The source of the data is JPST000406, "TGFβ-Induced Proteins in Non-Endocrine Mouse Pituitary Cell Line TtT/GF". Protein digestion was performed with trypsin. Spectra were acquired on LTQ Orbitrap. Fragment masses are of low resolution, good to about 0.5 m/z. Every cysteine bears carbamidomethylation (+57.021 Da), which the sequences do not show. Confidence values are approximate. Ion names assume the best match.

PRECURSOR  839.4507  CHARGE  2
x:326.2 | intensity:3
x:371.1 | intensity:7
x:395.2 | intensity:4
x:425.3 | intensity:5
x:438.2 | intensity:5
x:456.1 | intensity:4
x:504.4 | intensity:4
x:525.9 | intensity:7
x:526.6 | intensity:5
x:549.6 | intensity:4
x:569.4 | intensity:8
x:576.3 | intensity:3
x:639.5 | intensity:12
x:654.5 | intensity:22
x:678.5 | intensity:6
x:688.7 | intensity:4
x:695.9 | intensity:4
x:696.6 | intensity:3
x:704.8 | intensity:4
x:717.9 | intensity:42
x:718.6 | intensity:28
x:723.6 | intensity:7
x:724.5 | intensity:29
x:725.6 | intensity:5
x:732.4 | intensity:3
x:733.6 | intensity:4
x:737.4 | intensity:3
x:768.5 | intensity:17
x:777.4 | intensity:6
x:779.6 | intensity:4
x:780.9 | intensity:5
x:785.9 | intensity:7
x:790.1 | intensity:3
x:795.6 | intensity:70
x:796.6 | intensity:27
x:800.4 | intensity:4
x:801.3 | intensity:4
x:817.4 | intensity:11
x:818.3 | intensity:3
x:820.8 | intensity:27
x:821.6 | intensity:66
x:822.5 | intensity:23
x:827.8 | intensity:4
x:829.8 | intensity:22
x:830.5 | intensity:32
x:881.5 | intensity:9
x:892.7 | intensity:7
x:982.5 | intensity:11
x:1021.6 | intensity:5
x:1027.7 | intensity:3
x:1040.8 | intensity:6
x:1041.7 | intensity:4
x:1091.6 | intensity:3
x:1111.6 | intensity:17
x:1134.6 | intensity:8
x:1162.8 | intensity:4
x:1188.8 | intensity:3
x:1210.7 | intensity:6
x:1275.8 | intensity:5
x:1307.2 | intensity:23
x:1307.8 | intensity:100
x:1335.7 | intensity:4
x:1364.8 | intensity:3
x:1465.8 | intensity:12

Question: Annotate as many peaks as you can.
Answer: y3 (425.3); y5 (639.5); y6 (768.5); y7 (881.5); y8 (982.5); y9 (1111.6); y10 (1210.7); y11 (1307.8); y11²⁺ (654.5); y13 (1465.8); y13²⁺ (733.6); y14²⁺ (790.1); b4 (371.1); b7 (696.6); y13-H2O²⁺ (724.5); b6-H2O (549.6); b7-H2O (678.5); b8-H2O (779.6); b9-H2O (892.7); b10-H2O (1021.6); b11-H2O (1134.6); b13-H2O (1364.8); p-H2O²⁺ (830.5)

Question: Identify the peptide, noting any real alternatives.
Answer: VLGTPVETIELTEDR[Label:13C(6)], firm, 99%

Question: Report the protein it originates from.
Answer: Multifunctional protein CAD (Cad, B2RQC6), residues 501 to 515.

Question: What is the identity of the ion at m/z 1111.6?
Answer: The peak at m/z 1111.6 is assigned to y9, which represents the last 9 residues (ETIELTEDR), charge 1+.

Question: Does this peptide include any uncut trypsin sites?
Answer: No missed sites.